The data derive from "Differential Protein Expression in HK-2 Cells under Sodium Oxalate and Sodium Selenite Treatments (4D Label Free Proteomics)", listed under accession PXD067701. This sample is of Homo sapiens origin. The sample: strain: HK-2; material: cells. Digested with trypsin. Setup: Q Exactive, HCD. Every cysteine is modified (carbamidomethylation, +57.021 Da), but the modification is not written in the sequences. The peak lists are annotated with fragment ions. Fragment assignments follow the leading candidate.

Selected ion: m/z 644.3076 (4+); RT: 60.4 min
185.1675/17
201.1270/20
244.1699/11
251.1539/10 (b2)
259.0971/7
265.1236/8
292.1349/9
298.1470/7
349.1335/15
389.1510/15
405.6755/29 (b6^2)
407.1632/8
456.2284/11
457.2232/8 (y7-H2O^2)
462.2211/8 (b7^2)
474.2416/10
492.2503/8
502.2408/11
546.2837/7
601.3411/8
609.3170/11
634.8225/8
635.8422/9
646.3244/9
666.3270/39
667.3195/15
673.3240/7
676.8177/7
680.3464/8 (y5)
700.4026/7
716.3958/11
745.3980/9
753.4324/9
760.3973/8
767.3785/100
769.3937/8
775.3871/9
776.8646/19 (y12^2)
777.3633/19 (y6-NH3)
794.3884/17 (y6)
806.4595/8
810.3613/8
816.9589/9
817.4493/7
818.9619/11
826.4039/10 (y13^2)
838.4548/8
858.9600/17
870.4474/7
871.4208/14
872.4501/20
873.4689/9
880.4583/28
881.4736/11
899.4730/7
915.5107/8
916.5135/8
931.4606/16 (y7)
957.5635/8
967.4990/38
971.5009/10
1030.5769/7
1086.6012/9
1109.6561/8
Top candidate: IHFCHDLVSLCNFHNYDNLR
Confidence in the match: 0.90
Alternative assignments: -
Chemical formula: C113H164N34O32S2
Theoretical neutral mass: 2573.1692 Da
Precursor error: +12.4 ppm
Bond coverage: 7 of 19
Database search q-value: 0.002
Protein: Glutaminase kidney isoform, mitochondrial (GLS, O94925)
Organism: Homo sapiens
Cleavage: one end was not made by the enzyme
Order taken from the database: I1-H2, F3-D6, S9-F13, Y16-R20